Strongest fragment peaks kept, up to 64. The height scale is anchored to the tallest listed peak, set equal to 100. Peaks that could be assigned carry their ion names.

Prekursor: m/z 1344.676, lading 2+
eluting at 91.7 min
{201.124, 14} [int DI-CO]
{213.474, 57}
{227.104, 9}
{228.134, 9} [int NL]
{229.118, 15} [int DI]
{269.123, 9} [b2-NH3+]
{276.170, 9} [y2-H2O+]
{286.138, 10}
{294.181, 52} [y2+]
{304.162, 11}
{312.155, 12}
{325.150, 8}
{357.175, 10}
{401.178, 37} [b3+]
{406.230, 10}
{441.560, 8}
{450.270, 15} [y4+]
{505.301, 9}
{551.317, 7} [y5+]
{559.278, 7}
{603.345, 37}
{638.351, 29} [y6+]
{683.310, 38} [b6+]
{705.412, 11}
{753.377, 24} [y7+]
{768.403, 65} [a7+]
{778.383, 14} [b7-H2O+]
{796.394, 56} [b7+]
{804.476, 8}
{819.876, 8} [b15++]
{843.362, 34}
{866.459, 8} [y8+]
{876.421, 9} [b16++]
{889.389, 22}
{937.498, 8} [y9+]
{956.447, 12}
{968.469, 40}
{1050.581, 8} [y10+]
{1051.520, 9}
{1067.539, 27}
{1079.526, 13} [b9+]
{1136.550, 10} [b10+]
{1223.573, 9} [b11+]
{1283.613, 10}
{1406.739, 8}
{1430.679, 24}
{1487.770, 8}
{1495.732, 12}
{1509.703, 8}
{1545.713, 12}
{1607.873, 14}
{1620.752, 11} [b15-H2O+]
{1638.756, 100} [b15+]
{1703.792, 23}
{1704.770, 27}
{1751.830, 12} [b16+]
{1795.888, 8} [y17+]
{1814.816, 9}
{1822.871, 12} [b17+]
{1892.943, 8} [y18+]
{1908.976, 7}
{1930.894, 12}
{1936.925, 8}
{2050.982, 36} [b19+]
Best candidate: ERDPANLPWGSSNVDIAIDSTGVFK (0.90)
Modifications: none
Molecular formula: C118H182N32O40
Calculated mass: 2687.3191 Da
Bonds covered: 15 of 24
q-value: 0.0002
Protein: Glyceraldehyde-3-phosphate dehydrogenase 3 (TDH3, P00359)
Residues: 77-101
Precursor neutral mass: 2687.337 Da
Peptide ends: one end was not made by the enzyme
Residues the ladder does not order: E1-D3, P4-N6, S12-D15, G22-V23, F24-K25

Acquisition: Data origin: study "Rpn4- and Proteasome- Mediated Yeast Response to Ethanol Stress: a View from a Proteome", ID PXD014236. Biological source: Saccharomyces cerevisiae. Sample conditions: medium: YPD. Proteins were digested with trypsin. Tandem mass spectra were obtained on Q Exactive HF.